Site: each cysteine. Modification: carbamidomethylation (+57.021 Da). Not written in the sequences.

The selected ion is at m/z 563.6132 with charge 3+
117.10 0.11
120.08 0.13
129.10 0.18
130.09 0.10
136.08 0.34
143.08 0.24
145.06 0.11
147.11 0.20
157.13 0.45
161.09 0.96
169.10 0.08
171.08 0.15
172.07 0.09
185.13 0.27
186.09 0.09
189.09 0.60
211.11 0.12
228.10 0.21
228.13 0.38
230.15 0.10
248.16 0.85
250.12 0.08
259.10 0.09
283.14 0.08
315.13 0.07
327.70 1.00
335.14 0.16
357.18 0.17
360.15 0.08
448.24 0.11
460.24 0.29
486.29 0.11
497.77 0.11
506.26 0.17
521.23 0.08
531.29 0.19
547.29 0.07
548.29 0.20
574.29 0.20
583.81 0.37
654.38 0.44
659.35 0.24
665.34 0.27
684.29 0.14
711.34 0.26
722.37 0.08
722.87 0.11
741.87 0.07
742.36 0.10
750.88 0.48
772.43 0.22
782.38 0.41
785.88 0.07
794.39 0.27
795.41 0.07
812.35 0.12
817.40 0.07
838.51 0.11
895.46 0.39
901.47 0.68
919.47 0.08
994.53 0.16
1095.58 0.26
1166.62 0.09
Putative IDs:
* TSGNYATVIAHNPDTK 99%
Calculated mass: 1687.8166 Da
Mass error: +0.7 ppm
Matched intensity: 64%
Backbone bonds with an ion: 14 of 15
Protein match: Large ribosomal subunit protein uL2 (rpl-2, A6YM72)
Neutral mass: 1687.818 Da
Order not shown by the fragments: P13-D14
Explained peaks: y1-18 129.10, y1-17 130.09, imm(Y) 136.08, internal SG 145.06, y1 147.11, internal IA-28 157.13, a2 161.09, b2-18 171.08, internal GN 172.07, internal IA 185.13, b2 189.09, b3-18 228.10, y2-18 230.15, y2 248.16, internal SGN 259.10, internal GNY 335.14, b4 360.15, y8^2 448.24, y4 460.24, y9^2 497.77, y10^2 548.29, y5 574.29, y11^2 583.81, y12^2 665.34, y6 711.34, y13^2 722.37, y13^2 isotope 722.87, y14-18^2 741.87, y14-17^2 742.36, y14^2 750.88, y7 782.38, y15-17^2 785.88, y15^2 794.39, y8 895.46, y9 994.53, y10 1095.58, y11 1166.62

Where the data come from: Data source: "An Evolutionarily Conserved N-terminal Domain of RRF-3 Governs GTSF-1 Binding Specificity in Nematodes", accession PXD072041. The study's record names Caenorhabditis briggsae and Pristionchus pacificus. Sample details: material: whole animals (gravid adults); genotype: wild type; treatment: IgG control (rabbit IgG); time: adult; extract: immunoprecipitation. The enzyme used for digestion was trypsin. MS2 spectra: HCD, acquired on Q Exactive Plus.